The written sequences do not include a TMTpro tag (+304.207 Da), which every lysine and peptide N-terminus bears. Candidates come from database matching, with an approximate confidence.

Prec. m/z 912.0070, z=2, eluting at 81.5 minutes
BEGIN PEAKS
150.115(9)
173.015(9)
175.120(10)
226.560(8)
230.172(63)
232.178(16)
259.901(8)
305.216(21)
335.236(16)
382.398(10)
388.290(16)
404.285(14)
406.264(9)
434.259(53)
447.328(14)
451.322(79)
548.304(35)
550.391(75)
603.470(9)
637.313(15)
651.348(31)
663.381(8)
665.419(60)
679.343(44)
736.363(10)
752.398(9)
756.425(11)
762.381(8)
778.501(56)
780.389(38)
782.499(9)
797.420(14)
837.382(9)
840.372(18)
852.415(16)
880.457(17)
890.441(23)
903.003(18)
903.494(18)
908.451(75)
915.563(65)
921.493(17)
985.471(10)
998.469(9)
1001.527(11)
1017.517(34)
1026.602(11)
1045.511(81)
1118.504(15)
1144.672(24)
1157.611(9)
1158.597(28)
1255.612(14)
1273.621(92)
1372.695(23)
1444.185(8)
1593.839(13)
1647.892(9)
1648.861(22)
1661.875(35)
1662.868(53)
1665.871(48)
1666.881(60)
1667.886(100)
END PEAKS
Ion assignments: y(1) = 451.32; y(2) = 550.39; y(3) = 665.42; y(4) = 778.50; y(5) = 915.56; y(7) = 1144.67; b(1) = 434.26; b(2) = 548.30; b(3) = 679.34; b(4) = 780.39; b(5) = 908.45; b(6) = 1045.51; b(7) = 1158.60; b(8) = 1273.62; b(8)++ = 637.31; b(9) = 1372.70; y(6)-NH3 = 1026.60; b(4)-H2O = 762.38; b(5)-H2O = 890.44; b(8)-H2O = 1255.61; a(1) = 406.26; a(3) = 651.35; a(4) = 752.40; a(5) = 880.46; a(6) = 1017.52; parent-H2O++ = 903.00; parent-NH3++ = 903.49; whole tag = 305.22
Best candidate: ENMTQHLDVK
Confidence: 99%
Modifications: only the fixed ones
Formula: C66[13C]14H133N17[15N]4O24S
Calculated monoisotopic mass: 1821.9904 Da
Precursor error: +5.0 ppm
Backbone bonds with an ion: 9 of 9
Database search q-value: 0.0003
From protein: Calcium-transporting ATPase (Atp2b4, E9Q828)
Species: Mus musculus
Neutral mass: 1821.999 Da
Residues whose order the peaks leave open: none

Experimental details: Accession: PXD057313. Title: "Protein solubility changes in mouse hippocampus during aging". Derived from Mus musculus. Experimental condition: run type: fraction series; material: hippocampus; fraction: 40. Proteins were subjected to digestion with trypsin. Fragmentation was carried out by HCD, with Orbitrap Exploris 480 as the instrument.